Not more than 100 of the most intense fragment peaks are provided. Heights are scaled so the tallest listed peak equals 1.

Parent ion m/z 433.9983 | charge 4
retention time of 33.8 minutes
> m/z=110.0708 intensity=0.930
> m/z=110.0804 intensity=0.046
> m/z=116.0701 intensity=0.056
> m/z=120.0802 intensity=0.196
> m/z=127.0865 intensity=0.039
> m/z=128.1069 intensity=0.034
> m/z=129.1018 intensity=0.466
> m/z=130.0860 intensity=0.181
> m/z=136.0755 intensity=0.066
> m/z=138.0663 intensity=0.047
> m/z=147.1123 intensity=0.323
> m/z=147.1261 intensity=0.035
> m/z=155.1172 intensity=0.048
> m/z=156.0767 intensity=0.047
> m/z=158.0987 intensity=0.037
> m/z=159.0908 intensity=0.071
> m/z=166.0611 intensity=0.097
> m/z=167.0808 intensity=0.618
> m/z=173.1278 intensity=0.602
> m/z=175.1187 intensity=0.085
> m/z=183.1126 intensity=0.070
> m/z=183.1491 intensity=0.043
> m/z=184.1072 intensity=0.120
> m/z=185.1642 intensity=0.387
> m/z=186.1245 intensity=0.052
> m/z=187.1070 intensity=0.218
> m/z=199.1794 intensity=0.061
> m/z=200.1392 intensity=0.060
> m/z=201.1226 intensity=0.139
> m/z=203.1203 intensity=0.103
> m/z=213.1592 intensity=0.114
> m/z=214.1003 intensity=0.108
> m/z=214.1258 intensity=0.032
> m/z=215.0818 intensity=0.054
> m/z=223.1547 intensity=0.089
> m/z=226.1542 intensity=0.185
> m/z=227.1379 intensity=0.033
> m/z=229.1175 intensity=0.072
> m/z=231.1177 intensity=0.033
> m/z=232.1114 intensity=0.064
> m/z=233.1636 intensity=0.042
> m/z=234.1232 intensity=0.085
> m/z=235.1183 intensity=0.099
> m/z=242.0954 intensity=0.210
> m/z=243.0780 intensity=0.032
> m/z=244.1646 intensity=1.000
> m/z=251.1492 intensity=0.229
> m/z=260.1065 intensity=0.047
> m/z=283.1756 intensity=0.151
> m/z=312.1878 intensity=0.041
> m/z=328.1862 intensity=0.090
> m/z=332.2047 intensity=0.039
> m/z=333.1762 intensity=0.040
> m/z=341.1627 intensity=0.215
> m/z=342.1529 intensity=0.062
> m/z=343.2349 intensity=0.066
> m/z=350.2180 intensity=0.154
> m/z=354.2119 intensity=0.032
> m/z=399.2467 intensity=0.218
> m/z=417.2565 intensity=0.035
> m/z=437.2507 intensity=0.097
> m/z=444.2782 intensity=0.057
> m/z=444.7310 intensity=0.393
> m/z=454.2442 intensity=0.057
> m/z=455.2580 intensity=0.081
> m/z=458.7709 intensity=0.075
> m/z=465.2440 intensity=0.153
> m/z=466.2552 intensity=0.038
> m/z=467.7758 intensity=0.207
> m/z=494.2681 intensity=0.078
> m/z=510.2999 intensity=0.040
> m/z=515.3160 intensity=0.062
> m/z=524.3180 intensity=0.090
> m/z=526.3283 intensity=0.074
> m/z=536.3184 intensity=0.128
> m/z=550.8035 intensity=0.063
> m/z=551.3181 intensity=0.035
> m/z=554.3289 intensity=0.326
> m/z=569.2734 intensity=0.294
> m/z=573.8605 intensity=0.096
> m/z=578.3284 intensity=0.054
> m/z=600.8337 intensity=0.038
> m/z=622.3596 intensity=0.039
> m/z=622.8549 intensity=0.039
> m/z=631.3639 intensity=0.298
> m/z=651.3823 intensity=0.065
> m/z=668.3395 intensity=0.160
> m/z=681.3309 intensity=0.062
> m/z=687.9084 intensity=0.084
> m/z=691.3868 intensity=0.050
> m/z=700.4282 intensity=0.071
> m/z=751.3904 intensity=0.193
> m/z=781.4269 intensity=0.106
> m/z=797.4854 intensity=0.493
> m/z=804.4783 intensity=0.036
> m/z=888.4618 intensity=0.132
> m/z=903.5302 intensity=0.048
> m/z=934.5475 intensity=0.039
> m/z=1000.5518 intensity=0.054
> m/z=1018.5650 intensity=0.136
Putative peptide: QMVIDVLHPGKATVPK
Conf.: secure, 99%
Monoisotopic mass: 1731.9706 Da
Explained intensity: 70%
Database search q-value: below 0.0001
Species: Homo sapiens
Observed mass: 1731.964 Da
Residues whose order the peaks leave open: Q1-M2, G10-K11
Fragment ions:
| m/z | ion |
|---|---|
| 110.0708 | imm H |
| 129.1018 | y1-H2O |
| 130.0860 | y1-NH3 |
| 147.1123 | y1 |
| 173.1278 | int. TV-CO |
| 183.1126 | int. TV-H2O |
| 185.1642 | int. VI-CO |
| 186.1245 | int. GK |
| 200.1392 | int. KA |
| 201.1226 | int. TV |
| 203.1203 | int. MV-CO |
| 213.1592 | int. VI |
| 223.1547 | int. LH-CO |
| 226.1542 | y2-H2O |
| 227.1379 | y2-NH3 |
| 229.1175 | int. ID |
| 231.1177 | int. MV |
| 232.1114 | a2 |
| 235.1183 | int. HP |
| 242.0954 | b2-H2O |
| 243.0780 | b2-NH3 |
| 244.1646 | y2 |
| 251.1492 | int. LH |
| 260.1065 | b2 |
| 283.1756 | int. PGK |
| 312.1878 | y9+++ |
| 328.1862 | int. VID |
| 341.1627 | b3-H2O |
| 342.1529 | b3-NH3 |
| 343.2349 | y3 |
| 350.2180 | int. VLH |
| 354.2119 | int. PGKA |
| 399.2467 | y8++ |
| 444.2782 | y4 |
| 454.2442 | b4-H2O |
| 455.2580 | int. PGKAT |
| 458.7709 | y9-H2O++ |
| 465.2440 | int. DVLH |
| 467.7758 | y9++ |
| 515.3160 | y5 |
| 524.3180 | y10++ |
| 554.3289 | int. PGKATV |
| 569.2734 | b5-H2O |
| 573.8605 | y11++ |
| 578.3284 | precursor+++ |
| 600.8337 | b11-H2O++ |
| 622.3596 | y12-H2O++ |
| 622.8549 | y12-NH3++ |
| 631.3639 | y12++ |
| 668.3395 | b6-H2O |
| 687.9084 | y13++ |
| 700.4282 | y7 |
| 781.4269 | b7-H2O |
| 797.4854 | y8 |
| 934.5475 | y9 |

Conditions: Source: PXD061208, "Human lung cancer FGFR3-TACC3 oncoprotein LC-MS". The analysed material came from Homo sapiens. Conditions of this sample: strain: A549; material: cell lysate immunoprecipitate; genotype: FGFR3 overexpression; extract: anti-FLAG immunoprecipitation. The proteins had been digested by trypsin. The mass spectrometer used was Orbitrap Exploris 480, with HCD as the fragmentation method.